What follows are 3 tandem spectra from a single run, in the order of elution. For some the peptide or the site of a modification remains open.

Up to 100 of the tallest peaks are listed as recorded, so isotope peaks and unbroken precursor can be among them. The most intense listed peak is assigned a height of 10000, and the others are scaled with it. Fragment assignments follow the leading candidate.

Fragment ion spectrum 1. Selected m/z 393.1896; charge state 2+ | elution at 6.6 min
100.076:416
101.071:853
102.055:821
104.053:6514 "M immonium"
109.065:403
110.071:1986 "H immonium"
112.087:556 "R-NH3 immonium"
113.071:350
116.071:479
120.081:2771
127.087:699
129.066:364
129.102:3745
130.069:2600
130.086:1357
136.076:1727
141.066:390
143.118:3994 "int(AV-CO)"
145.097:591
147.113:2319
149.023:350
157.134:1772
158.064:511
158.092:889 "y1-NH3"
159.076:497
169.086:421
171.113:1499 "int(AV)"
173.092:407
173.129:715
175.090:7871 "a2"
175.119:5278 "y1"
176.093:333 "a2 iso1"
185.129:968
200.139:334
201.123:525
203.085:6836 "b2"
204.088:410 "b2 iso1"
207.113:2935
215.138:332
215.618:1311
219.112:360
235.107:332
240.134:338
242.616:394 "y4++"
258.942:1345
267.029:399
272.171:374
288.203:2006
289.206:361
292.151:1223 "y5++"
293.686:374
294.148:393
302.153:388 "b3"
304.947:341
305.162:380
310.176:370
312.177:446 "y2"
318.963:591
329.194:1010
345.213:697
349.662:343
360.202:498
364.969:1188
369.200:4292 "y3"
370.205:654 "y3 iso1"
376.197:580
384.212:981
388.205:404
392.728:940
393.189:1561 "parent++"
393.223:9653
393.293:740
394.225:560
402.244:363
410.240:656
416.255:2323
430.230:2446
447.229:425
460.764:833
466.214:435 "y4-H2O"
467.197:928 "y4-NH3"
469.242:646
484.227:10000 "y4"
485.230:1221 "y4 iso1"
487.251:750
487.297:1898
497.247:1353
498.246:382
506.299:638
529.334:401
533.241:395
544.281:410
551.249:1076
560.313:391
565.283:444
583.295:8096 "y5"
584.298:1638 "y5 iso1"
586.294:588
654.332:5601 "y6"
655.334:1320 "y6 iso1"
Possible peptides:
- MAVN[Deamidated]GHR - firm
Calculated monoisotopic mass: 784.3650 Da
Explained intensity: 50%
Neutral mass: 784.365 Da

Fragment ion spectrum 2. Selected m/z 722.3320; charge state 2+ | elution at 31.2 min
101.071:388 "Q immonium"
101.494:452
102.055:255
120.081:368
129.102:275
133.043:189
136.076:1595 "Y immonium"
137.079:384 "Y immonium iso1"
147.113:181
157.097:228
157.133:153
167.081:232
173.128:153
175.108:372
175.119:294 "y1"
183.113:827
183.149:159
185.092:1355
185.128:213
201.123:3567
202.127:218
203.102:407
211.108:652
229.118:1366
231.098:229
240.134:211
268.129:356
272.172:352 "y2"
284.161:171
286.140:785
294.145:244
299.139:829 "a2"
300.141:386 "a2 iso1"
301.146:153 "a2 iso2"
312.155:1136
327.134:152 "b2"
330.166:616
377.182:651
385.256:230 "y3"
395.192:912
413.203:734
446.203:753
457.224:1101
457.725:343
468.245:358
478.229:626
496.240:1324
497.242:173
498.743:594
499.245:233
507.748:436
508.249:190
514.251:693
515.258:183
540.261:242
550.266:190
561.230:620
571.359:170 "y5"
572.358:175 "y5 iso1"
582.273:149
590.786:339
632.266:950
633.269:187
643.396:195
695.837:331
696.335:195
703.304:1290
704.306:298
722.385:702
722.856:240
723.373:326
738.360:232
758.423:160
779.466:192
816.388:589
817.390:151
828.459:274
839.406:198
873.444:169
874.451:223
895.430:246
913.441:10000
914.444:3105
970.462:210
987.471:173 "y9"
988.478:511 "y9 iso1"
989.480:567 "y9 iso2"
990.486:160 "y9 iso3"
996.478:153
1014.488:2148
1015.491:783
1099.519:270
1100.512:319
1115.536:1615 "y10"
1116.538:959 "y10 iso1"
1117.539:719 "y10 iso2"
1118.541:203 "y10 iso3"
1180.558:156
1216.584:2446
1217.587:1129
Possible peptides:
- YYQDDDASVLPR as its M+2 isotope - fair
Neutral mass: 1442.649 Da (M+2 peak)

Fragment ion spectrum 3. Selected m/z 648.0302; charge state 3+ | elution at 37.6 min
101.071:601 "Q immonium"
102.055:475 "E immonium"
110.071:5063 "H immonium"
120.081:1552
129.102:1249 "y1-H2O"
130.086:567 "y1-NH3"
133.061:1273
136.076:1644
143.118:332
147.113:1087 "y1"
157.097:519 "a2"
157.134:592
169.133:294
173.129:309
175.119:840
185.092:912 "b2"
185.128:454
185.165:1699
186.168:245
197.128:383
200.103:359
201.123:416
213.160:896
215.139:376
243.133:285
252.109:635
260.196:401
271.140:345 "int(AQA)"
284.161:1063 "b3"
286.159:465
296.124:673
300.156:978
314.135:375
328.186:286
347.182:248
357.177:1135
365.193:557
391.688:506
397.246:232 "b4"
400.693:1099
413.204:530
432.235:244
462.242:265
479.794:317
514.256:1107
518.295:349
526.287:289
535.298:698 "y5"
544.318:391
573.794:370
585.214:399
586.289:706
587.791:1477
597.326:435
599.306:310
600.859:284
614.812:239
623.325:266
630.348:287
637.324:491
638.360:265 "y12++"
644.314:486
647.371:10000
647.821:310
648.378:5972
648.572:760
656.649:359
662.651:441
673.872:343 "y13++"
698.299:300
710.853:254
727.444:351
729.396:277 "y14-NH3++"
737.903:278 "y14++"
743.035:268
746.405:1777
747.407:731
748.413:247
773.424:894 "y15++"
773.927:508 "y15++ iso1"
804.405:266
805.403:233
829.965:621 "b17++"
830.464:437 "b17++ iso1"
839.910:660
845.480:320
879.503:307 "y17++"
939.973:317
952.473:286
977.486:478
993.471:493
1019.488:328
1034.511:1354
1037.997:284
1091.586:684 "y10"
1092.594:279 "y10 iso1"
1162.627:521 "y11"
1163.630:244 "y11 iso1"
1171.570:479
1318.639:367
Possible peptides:
- SPVIAQALAGEEIKPGPHK - tentative
- SPVIAQALAGEELKPGPHK - tentative
Mass alone cannot separate the I and L versions.
Neutral mass: 1941.069 Da

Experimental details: Digestion: trypsin. MS instrument: Orbitrap Exploris 480 | fragmentation: HCD.